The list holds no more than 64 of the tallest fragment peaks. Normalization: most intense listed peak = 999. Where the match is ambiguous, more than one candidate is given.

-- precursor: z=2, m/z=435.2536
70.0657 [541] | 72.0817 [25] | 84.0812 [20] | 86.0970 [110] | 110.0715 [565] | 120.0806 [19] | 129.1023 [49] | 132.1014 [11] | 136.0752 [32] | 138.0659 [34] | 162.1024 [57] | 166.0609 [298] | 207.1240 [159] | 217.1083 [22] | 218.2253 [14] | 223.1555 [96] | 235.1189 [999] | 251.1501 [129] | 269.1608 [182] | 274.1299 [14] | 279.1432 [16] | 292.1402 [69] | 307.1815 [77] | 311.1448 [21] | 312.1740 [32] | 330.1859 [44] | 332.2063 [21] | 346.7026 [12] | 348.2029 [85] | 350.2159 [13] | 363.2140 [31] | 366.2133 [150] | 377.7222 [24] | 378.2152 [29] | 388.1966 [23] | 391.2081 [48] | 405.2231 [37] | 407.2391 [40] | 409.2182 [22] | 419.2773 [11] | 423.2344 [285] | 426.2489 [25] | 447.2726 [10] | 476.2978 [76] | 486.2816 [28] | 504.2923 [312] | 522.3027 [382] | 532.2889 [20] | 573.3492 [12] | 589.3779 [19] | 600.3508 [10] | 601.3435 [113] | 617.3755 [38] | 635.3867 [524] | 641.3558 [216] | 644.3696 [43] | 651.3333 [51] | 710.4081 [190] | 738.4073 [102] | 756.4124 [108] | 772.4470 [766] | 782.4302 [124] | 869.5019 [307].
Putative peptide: PHLVGPHL (confidence 99%)
Modified residues: none
Chemical formula: C41H64N12O9
Explained intensity: 80%
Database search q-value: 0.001
Observed mass: 868.493 Da
Ions assigned: immonium P = 70.0657, immonium V = 72.0817, immonium L/I = 86.0970, immonium H = 110.0715, y1 = 132.1014, a2 = 207.1240, b2-H2O = 217.1083, b2 = 235.1189, y2-H2O = 251.1501, y2 = 269.1608, int. GPH = 292.1402, b3 = 348.2029, int. HLV = 350.2159, y3 = 366.2133, int. VGPH = 391.2081, y4-H2O = 405.2231, int. HLVG = 407.2391, a4 = 419.2773, y4 = 423.2344, p-H2O^2+ = 426.2489, b4 = 447.2726, a5 = 476.2978, b5-H2O = 486.2816, b5 = 504.2923, y5 = 522.3027, a6 = 573.3492, b6 = 601.3435, y6 = 635.3867, a7 = 710.4081, b7 = 738.4073, y7 = 772.4470, p = 869.5019

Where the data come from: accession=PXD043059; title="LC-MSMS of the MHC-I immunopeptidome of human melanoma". The analysed material came from Homo sapiens. The peptides were measured without protease digestion. The instrument was orbitrap.